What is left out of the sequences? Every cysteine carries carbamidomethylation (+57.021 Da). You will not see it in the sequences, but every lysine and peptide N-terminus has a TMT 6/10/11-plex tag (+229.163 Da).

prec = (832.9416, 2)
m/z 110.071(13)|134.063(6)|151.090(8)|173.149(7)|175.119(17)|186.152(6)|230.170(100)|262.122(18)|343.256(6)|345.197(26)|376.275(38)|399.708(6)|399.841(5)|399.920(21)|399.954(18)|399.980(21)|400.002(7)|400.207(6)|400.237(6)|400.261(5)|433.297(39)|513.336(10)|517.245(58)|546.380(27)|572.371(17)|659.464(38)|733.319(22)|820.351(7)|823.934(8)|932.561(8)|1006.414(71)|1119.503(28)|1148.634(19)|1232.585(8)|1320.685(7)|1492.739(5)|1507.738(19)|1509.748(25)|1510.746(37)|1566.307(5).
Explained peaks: 376.275 = y1, 433.297 = y2, 546.380 = y3, 659.464 = y4, 932.561 = y7, 1148.634 = y9, 1320.685 = y11, 345.197 = b1, 517.245 = b3, 733.319 = b5, 820.351 = b6, 1006.414 = b8, 1119.503 = b9, 1232.585 = b10, 823.934 = precursor-18(2+), 230.170 = intact tag
Best candidate: DGDSESADLLGK [0.99]
Precursor mass error: +1.0 ppm
Intensity explained: 63%
Cleavages seen: 8 of 11
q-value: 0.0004
From protein: Neuropilin-2 (Nrp2, O35276)
Position in protein: 92-103
Organism: Rattus norvegicus
Observed mass: 1663.869 Da

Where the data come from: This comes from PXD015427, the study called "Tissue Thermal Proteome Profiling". Sample origin: Rattus norvegicus. Cleaved with trypsin. Instrument and fragmentation method: Q Exactive, HCD.